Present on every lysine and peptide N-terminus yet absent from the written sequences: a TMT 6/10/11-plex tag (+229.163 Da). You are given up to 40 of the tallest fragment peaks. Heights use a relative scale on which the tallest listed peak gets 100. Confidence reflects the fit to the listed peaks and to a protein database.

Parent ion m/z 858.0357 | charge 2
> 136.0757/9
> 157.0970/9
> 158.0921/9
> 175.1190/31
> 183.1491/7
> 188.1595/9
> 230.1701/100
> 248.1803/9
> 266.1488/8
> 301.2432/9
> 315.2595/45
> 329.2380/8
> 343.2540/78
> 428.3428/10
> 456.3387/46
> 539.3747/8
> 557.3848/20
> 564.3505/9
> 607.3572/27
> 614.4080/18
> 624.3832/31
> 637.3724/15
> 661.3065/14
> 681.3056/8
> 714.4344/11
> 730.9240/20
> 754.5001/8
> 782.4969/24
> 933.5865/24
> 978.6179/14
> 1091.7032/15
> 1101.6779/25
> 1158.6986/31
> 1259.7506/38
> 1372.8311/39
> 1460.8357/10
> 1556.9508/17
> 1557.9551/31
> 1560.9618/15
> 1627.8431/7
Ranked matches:
1. IITGPAPVLPPAALR (very strong)
Modified residues: only the fixed ones
Formula: C78[13C]4H140N19[15N]O19
Calculated monoisotopic mass: 1714.0708 Da
Share of listed intensity explained: 75%
Bond coverage: 8 of 14
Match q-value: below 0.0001
Neutral mass: 1714.057 Da
Order not shown by the fragments: P5-A6, P7-V8, P10-L14
Annotation: y1 at 175.1190 | y6 at 624.3832 | y9 at 933.5865 | y11 at 1101.6779 | y12 at 1158.6986 | y13 at 1259.7506 | y14 at 1372.8311 | b1 at 343.2540 | b2 at 456.3387 | b3 at 557.3848 | b4 at 614.4080 | b6 at 782.4969 | b8 at 978.6179 | b9 at 1091.7032 | y1-NH3 at 158.0921 | y6-NH3 at 607.3572 | b3-H2O at 539.3747 | a1 at 315.2595 | a2 at 428.3428 | a6 at 754.5001 | int PAP at 266.1488 | cleaved tag at 230.1701

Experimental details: The biological source of the sample is Equus caballus. Protein digestion was performed with trypsin. Spectra were acquired on Q Exactive HF.